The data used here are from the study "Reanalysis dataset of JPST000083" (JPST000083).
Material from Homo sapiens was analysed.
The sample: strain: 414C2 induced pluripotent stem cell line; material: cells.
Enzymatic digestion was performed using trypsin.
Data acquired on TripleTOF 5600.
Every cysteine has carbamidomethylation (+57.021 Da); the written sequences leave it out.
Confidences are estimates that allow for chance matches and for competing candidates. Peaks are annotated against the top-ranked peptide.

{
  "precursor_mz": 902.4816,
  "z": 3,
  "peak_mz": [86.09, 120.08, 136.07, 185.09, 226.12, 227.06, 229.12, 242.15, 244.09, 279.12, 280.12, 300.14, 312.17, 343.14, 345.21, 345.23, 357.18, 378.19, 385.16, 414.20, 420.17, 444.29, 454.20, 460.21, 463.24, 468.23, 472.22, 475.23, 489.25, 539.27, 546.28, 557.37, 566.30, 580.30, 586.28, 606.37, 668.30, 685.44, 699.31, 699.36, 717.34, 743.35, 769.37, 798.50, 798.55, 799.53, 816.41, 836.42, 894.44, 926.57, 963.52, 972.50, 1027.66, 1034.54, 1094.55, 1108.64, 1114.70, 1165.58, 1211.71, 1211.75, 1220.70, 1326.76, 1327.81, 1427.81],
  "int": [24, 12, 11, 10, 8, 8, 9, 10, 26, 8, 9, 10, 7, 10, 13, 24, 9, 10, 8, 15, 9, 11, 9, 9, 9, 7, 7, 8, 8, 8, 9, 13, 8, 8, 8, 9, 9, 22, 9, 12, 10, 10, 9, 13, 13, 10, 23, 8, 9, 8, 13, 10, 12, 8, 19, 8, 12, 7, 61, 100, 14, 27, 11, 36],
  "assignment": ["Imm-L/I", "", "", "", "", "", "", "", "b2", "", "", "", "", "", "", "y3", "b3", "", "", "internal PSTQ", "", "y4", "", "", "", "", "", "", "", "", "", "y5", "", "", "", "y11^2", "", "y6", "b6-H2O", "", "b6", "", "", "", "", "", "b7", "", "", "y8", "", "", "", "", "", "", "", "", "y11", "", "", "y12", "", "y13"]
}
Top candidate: DQLCSLVFMALTDPSTQLQLVGIR (99%)
Elemental formula: C118H197N31O37S2
Calculated mass: 2704.3928 Da
Mass error: +11.1 ppm
Explained intensity: 37%
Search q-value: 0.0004
Source protein: MMS19 nucleotide excision repair protein homolog (MMS19, Q96T76)
Protein's organism: Homo sapiens